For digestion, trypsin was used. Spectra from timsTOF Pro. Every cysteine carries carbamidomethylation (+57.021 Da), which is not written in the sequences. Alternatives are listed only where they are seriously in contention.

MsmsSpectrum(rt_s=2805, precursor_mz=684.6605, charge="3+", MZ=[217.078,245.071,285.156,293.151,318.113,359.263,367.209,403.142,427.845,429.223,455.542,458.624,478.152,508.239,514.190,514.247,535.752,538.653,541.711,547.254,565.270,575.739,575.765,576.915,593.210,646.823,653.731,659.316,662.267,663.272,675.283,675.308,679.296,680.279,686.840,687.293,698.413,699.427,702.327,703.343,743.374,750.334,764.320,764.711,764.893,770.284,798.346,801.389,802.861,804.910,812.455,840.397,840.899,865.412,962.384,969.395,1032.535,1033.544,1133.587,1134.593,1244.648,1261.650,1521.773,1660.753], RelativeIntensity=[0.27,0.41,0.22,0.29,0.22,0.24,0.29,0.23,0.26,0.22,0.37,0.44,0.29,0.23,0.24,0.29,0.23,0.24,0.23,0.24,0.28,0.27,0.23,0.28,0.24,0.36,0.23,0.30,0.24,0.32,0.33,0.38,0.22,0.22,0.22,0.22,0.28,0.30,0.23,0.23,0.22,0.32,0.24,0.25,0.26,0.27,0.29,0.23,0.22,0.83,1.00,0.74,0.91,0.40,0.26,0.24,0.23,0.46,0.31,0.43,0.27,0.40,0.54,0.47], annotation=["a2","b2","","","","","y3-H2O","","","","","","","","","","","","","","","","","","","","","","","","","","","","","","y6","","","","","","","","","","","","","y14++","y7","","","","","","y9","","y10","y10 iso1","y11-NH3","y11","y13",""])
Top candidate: DEAQSM[Oxidation]IQTGYNTVLTHK, probability 90%
Modified residues: oxidation on M6
Elemental formula: C86H138N24O32S
Protein match: Complement C4 (c4, A0A6P6LD37)
Order not fixed by the main ion series: D1-E2, A3-Q4, M6-I7, G10-Y11, T13-K18